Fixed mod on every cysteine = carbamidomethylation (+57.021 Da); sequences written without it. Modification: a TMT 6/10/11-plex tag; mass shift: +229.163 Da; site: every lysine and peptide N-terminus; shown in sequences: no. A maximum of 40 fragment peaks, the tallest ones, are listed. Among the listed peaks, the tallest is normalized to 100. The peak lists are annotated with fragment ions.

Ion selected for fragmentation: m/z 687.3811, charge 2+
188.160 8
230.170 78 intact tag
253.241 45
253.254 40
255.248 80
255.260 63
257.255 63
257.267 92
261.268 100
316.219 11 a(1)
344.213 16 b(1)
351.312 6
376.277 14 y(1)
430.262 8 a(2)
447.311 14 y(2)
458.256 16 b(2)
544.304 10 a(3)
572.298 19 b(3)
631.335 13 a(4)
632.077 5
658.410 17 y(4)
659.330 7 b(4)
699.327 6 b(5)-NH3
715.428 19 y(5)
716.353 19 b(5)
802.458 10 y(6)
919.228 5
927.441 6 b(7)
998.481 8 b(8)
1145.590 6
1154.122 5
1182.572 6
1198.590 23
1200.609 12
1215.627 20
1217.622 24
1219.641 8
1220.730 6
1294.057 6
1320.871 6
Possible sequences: {"NNNSGPNAK": "99%"}
Elemental formula: C51[13C]8H98N16[15N]2O19; Calculated mass: 1372.7465 Da; Precursor mass error: +0.9 ppm; Share of listed intensity explained: 32%; Cleavages seen: 7 of 8; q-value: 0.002; Source protein: Succinate--CoA ligase [ADP/GDP-forming] subunit alpha, mitochondrial (MGAL_10B010943, A0A8B6FPV0); Location: 252-260; Protein's organism: Mytilus galloprovincialis; Observed mass: 1372.748 Da; Stretches of unproven order: P6-N7

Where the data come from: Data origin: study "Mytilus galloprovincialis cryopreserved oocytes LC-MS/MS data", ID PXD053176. Organism of origin: Mytilus galloprovincialis. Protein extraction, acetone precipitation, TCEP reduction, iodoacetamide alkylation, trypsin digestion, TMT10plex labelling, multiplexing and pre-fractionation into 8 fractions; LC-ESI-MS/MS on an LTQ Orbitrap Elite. Recorded for this sample: material: oocytes; multiplexed conditions: seawater control, DMSO 1.5 M, ethylene glycol 1.5 M, each cryoprotectant with flash freezing or monitored slow freezing; fraction: 4. Enzyme used for proteolysis: trypsin. Tandem mass spectra were obtained on LTQ Orbitrap Elite.